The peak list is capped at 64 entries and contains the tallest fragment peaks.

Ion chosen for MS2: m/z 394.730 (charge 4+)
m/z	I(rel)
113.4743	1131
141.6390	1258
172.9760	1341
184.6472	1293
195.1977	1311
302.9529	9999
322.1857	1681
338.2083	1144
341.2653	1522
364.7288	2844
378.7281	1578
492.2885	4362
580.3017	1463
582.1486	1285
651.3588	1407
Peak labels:
m/z 322.1857: b5++
m/z 378.7281: b6++ +I
m/z 492.2885: b8++ +IN
Top hit: RRTTQIINITMTK 90%
Elemental formula: C66H122N22O20S
Theoretical neutral mass: 1574.8926 Da
Share of listed intensity explained: 23%
Source protein: Nuclear mitotic apparatus protein 1 (NUMA1, Q14980)
Protein positions: 1809-1821
Species: Homo sapiens
Observed mass: 1574.891 Da
Residues whose order the peaks leave open: R1-Q5, I7-N8, I9-K13

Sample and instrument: The sample derives from Homo sapiens. Experimental condition: strain: HEK293; material: cells; extract: FLAG immunoprecipitation. Proteins were cut into peptides with trypsin. Fragmentation: HCD; instrument: Q Exactive HF.